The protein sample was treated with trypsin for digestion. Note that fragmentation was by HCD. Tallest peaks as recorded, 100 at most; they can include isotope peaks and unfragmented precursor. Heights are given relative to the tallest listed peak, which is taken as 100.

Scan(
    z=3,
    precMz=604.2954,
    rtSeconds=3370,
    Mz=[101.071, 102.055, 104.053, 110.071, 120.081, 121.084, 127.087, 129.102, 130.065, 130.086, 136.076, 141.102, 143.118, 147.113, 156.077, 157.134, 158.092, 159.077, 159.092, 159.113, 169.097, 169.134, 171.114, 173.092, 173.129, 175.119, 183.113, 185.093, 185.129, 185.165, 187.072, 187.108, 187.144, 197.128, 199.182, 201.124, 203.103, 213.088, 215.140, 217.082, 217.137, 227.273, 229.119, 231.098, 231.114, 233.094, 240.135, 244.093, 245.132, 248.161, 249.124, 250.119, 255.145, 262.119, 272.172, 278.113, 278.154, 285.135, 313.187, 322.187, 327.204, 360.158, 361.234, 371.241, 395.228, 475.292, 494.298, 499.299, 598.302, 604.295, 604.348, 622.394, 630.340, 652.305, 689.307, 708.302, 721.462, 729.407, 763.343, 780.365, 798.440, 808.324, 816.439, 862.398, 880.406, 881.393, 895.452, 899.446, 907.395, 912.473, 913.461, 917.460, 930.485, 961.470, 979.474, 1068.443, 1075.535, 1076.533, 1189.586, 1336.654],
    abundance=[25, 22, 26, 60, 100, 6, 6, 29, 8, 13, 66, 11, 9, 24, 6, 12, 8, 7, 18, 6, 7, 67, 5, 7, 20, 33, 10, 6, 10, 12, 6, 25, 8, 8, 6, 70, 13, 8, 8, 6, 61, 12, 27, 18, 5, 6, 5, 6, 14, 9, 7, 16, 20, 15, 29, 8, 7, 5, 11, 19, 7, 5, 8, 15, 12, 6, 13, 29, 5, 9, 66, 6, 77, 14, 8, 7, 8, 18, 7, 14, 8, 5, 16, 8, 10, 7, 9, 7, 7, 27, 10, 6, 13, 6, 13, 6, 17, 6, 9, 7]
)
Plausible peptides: none found
Precursor neutral mass: 1809.864 Da